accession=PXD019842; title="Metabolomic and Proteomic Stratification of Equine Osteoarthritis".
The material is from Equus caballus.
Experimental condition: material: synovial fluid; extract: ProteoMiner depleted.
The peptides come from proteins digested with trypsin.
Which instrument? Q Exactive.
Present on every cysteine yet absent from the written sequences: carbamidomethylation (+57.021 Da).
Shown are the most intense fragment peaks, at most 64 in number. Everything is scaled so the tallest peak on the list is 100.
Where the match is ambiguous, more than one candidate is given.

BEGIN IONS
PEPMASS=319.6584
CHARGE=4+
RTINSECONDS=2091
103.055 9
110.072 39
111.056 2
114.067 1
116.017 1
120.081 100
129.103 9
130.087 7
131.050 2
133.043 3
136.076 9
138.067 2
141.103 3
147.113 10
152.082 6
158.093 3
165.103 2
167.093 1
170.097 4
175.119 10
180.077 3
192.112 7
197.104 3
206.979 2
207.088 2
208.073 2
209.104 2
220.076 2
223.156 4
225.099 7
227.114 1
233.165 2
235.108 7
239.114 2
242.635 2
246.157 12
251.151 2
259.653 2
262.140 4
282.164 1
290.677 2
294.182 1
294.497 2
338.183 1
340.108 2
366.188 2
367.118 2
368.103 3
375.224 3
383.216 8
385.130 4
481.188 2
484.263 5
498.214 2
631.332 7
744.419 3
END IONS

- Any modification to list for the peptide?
  None to report.

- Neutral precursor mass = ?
  (m/z − 1.00728) × 4 = 1274.604 Da.

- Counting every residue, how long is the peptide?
  Length: 10 residues.

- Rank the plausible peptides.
  FCSHIFTHAR
Conf.: 99%

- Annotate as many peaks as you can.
  y(1) +R = 175.12, y(2) +A = 246.16, y(3) +H = 383.22, y(3)++ = 192.11, y(4) +T = 484.26, y(4)++ = 242.64, y(5) +F = 631.33, y(6) +I = 744.42, y(7)+++ +H = 294.50, y(1)-NH3 = 158.09, y(3)-NH3 = 366.19, SH-CO internal = 197.10, SH-H2O internal = 207.09, HA internal = 209.10, HI-CO internal = 223.16, SH internal = 225.10, TH internal = 239.11, HI internal = 251.15, SHI internal = 338.18, CSH-H2O internal = 367.12, CSH internal = 385.13, CSHI internal = 498.21, imm. H = 110.07, imm. F = 120.08, imm. C(cam) = 133.04

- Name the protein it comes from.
  Guanylate-binding protein 6-like protein (K9K3I0), residues 268 to 277.

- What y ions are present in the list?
  y1, y2, y3, y4, y5, y6 and y7.